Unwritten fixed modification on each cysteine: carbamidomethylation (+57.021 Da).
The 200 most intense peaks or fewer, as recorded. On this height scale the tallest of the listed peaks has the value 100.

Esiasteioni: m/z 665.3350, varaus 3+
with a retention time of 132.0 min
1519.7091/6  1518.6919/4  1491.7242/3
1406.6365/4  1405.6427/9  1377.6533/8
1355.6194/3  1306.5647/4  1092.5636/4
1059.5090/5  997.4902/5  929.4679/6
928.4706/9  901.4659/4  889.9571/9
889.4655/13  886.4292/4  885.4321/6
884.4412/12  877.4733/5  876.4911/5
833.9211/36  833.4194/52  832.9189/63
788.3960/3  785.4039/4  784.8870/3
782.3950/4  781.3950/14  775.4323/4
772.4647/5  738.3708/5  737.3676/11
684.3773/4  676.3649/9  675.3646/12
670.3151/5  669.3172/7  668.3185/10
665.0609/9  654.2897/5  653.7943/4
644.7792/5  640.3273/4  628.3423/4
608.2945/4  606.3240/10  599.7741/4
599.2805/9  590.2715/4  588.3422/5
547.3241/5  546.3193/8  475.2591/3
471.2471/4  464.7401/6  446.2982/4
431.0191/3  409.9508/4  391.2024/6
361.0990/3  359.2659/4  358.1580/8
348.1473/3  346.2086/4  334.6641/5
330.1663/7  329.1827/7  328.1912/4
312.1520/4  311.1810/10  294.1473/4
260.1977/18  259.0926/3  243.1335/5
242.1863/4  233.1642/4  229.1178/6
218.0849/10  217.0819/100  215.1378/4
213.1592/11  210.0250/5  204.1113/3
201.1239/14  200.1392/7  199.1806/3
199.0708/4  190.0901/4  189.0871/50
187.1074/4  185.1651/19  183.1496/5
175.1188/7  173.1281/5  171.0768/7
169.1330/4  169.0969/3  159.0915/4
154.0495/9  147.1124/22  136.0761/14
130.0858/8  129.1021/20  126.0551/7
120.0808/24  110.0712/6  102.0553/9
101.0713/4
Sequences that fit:
#1 SELPGRPMELFMCSVLK	99%
Mods: only the fixed ones; Calculated monoisotopic mass: 1992.9835 Da; Precursor mass error: -0.2 ppm; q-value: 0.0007; Protein: small monomeric GTPase (DPMN_032545, A0A9D4M4X2); Neutral mass: 1992.983 Da; Residues the ladder does not order: S1-E2, P4-E9
Peak identities:
147.1124 → y1
260.1977 → y2
359.2659 → y3
446.2982 → y4
606.3240 → y5
737.3676 → y6
884.4412 → y7
832.9189 → y14^2
889.4655 → y15^2
217.0819 → b2
330.1663 → b3
997.4902 → b9
129.1021 → y1-18
130.0858 → y1-17
242.1863 → y2-18
215.1378 → y4-17^2
199.0708 → b2-18
312.1520 → b3-18
1092.5636 → b10-18
189.0871 → a2
169.0969 → internal SV-18
185.1651 → internal VL-28
187.1074 → internal SV
213.1592 → internal VL
243.1335 → internal EL
311.1810 → internal PGR
668.3185 → internal PGRPME
102.0553 → immonium E
120.0808 → immonium F
190.0901 → a2 isotope
218.0849 → b2 isotope
669.3172 → internal PGRPME isotope
670.3151 → internal PGRPME 2nd isotope
738.3708 → y6 isotope
833.4194 → y14^2 isotope
833.9211 → y14^2 2nd isotope

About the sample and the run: Source species: Dreissena rostriformis bugensis. Conditions of this sample: material: digestive gland. Digested with trypsin. Mass spectrometer used: Q Exactive HF-X.